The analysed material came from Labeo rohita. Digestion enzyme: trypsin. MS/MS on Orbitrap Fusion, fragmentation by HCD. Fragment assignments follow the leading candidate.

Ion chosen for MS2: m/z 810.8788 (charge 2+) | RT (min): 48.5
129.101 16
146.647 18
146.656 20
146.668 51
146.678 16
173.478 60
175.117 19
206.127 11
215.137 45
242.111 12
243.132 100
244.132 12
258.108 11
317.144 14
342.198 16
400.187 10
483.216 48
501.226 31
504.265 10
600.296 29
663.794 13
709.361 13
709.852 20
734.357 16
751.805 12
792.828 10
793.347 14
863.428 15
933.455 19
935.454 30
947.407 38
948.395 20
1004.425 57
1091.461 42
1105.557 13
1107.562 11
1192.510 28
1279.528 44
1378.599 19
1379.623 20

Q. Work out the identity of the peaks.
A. {"y1-H2O": 129.101, "a2": 215.137, "SGP internal": 242.111, "b2": 243.132, "b3": 342.198, "y4": 504.265, "y6": 793.347, "y8": 947.407, "y9": 1004.425, "y10": 1091.461, "y11": 1192.510, "y12": 1279.528, "y13": 1378.599}

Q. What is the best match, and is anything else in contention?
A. IEVSTSGPGC[+57.0215]EDLEK
Match confidence: very high

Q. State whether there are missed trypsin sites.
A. It has none.

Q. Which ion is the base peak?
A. m/z: 243.132 | Ion: b2 | Description: the first 2 residues (IE), charge 1+

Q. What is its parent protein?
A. Fibrinogen alpha chain (H4Q32_005523, A0ABQ8N0W6), residues 317 to 331.